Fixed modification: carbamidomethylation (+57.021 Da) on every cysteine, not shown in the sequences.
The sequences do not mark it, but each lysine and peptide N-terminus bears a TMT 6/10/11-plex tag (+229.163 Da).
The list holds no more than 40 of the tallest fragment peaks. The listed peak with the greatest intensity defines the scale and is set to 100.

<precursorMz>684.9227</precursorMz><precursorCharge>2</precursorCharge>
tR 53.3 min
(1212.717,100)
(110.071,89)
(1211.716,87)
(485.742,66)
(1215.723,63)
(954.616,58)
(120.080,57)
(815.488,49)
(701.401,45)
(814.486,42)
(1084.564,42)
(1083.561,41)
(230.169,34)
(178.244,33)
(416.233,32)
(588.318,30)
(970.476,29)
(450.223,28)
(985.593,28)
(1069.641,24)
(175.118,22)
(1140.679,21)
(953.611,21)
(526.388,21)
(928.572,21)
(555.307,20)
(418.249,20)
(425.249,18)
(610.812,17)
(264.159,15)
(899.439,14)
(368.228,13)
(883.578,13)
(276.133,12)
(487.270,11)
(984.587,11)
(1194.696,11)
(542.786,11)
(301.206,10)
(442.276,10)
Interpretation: AN(deam)ATLLLGPLR
P(correct): 99%
Mods: deamidation on N2 | Chemical formula: C59[13C]4H110N15[15N]O17 | Precursor mass error: -2.3 ppm | Matched intensity: 23% | Backbone bonds with an ion: 9 of 10 | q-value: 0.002 | Measured neutral mass: 1367.831 Da | Residues the ladder does not order: P9-L10
Matched peaks: 175.12 [y1], 442.28 [y4], 953.61 [y9], 301.21 [b1], 416.23 [b2], 487.27 [b3], 588.32 [b4], 701.40 [b5], 814.49 [b6], 984.59 [b8], 368.23 [y3-NH3], 425.25 [y4-NH3], 230.17 [tag ion]

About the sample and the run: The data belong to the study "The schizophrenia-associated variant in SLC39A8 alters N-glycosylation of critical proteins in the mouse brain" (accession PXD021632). The biological source of the sample is Mus musculus. Sample details: material: cerebral cortex; time: adult; extract: N-glycopeptides (HILIC and multi-lectin enrichment, PNGase F deglycosylated); fraction: 13. The peptides come from proteins digested with trypsin. Which instrument and fragmentation? Orbitrap Fusion Lumos and HCD.